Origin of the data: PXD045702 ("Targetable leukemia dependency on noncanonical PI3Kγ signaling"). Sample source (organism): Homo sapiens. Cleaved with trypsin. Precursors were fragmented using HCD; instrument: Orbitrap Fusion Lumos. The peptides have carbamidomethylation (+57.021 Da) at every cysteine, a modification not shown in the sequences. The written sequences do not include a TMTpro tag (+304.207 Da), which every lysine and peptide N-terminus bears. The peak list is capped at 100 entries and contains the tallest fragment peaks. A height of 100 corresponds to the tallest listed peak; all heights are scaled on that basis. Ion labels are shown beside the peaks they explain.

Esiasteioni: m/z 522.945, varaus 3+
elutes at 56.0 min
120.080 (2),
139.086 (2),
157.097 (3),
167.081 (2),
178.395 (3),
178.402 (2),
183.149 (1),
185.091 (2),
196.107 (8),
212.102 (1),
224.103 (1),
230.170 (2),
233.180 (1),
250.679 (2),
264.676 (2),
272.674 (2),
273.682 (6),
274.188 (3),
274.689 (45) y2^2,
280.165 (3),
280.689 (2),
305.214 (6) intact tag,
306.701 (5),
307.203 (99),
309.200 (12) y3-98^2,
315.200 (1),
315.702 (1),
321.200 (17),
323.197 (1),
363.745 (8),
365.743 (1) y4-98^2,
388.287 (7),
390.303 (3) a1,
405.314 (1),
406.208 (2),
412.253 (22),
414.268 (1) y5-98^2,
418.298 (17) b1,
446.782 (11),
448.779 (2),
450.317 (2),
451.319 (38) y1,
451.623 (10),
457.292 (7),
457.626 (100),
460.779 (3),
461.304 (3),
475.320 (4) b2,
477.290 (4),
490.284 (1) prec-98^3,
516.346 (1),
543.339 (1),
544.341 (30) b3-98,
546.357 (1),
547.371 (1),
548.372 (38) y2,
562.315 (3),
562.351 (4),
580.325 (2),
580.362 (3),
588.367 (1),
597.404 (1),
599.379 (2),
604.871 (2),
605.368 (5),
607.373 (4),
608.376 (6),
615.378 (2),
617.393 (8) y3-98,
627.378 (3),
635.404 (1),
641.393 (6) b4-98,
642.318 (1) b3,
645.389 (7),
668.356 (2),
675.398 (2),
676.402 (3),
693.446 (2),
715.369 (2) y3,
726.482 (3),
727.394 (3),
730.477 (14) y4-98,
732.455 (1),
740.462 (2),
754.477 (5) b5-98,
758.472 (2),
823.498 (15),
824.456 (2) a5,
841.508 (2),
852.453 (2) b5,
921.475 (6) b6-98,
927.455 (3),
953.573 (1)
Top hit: IGS(ph)PLS(ph)PK (confidence 0.99)
Elemental formula: C52[13C]14H115N11[15N]4O23P2
Explained intensity: 35%
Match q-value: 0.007
Protein's organism: Homo sapiens
Observed mass: 1565.813 Da
Stretches of unproven order: P4-L5